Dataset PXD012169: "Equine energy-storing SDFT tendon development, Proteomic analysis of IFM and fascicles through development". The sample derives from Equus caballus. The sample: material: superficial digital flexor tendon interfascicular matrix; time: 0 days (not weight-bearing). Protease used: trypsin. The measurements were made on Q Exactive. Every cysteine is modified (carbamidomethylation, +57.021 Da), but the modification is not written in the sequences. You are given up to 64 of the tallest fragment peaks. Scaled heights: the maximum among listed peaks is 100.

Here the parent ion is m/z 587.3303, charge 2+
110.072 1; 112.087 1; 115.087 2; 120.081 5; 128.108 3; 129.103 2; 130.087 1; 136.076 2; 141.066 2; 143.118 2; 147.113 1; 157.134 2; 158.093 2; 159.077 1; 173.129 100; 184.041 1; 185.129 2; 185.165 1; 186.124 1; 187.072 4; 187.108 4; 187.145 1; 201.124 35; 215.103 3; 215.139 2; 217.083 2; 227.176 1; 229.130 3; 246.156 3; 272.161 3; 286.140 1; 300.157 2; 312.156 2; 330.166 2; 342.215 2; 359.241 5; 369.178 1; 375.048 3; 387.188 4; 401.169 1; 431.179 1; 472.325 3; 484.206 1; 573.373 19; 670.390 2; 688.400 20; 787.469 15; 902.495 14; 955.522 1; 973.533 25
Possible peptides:
1. SLADVDTILAR (99%)
Molecular formula: C50H88N14O18
Theoretical neutral mass: 1172.6401 Da
Cleavages seen: 8 of 10
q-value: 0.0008
Protein match: Laminin subunit beta 2 (LAMB2, F7BK38)
Neutral mass: 1172.646 Da
Stretches of unproven order: S1-L2, A10-R11
Peak labels: 112.087 R-NH3 immonium, 157.134 internal LA-CO, 158.093 y1-NH3, 159.077 internal AD-CO, 173.129 a2, 185.129 internal LA, 187.072 internal AD, 187.108 internal DV-CO, 187.145 internal TI-CO, 201.124 b2, 215.103 internal DV, 215.139 internal TI, 217.083 internal DT, 227.176 internal IL, 229.130 y2-NH3, 246.156 y2, 272.161 b3, 286.140 internal ADV, 300.157 internal LAD, 312.156 internal DTI-H2O, 330.166 internal DTI, 342.215 y3-NH3, 359.241 y3, 369.178 b4-H2O, 387.188 b4, 401.169 internal ADVD, 431.179 internal DVDT, 472.325 y4, 573.373 y5, 670.390 y6-H2O, 688.400 y6, 787.469 y7, 902.495 y8, 955.522 y9-H2O, 973.533 y9